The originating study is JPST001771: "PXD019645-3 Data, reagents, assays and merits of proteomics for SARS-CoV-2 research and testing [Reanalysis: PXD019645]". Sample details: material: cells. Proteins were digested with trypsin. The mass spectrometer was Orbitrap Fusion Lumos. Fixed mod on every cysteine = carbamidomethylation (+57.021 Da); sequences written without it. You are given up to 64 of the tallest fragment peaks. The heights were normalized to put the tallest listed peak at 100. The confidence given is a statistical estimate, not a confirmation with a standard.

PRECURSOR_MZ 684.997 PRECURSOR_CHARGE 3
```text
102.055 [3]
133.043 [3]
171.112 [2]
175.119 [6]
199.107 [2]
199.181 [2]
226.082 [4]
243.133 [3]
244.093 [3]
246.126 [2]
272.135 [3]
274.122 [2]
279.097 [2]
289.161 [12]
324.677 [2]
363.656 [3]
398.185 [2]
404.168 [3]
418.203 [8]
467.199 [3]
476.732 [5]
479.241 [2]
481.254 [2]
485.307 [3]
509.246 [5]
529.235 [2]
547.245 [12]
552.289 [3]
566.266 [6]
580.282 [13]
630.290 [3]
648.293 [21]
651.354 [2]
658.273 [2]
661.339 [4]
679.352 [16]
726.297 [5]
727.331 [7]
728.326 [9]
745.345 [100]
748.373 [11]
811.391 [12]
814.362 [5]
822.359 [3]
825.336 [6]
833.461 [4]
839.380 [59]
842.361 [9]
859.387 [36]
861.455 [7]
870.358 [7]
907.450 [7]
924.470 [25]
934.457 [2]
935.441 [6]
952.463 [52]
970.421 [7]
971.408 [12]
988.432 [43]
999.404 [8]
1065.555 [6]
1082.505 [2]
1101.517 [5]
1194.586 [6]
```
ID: LSNGHAVCLIENPTEENR [99%]
Modified residues: only the fixed ones | Molecular formula: C84H137N27O31S | Calculated mass: 2051.9695 Da | Explained intensity: 83% | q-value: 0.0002 | Precursor neutral mass: 2051.969 Da
What each peak is:
```text
102.055 [3] (imm. E)
133.043 [3] (imm. C(cam))
171.112 [2] (internal-AV)
175.119 [6] (y1)
199.107 [2] (internal-PT)
199.181 [2] (unassigned)
226.082 [4] (internal-EN-18)
243.133 [3] (internal-IE)
244.093 [3] (internal-EN)
246.126 [2] (internal-CL-28)
272.135 [3] (y2-17)
274.122 [2] (internal-CL)
279.097 [2] (unassigned)
289.161 [12] (y2)
324.677 [2] (unassigned)
363.656 [3] (unassigned)
398.185 [2] (unassigned)
404.168 [3] (unassigned)
418.203 [8] (y3)
467.199 [3] (unassigned)
476.732 [5] (b9^2)
479.241 [2] (unassigned)
481.254 [2] (unassigned)
485.307 [3] (unassigned)
509.246 [5] (b5)
529.235 [2] (y4-18)
547.245 [12] (y4)
552.289 [3] (a6)
566.266 [6] (unassigned)
580.282 [13] (b6)
630.290 [3] (unassigned)
648.293 [21] (y5)
651.354 [2] (a7)
658.273 [2] (unassigned)
661.339 [4] (b7-18)
679.352 [16] (b7)
726.297 [5] (unassigned)
727.331 [7] (y6-18)
728.326 [9] (y6-17)
745.345 [100] (y6)
748.373 [11] (unassigned)
811.391 [12] (unassigned)
814.362 [5] (unassigned)
822.359 [3] (b8-17)
825.336 [6] (unassigned)
833.461 [4] (unassigned)
839.380 [59] (b8)
842.361 [9] (y7-17)
859.387 [36] (y7)
861.455 [7] (unassigned)
870.358 [7] (unassigned)
907.450 [7] (unassigned)
924.470 [25] (a9)
934.457 [2] (b9-18)
935.441 [6] (b9-17)
952.463 [52] (b9)
970.421 [7] (y8-18)
971.408 [12] (y8-17)
988.432 [43] (y8)
999.404 [8] (unassigned)
1065.555 [6] (b10)
1082.505 [2] (unassigned)
1101.517 [5] (y9)
1194.586 [6] (b11)
```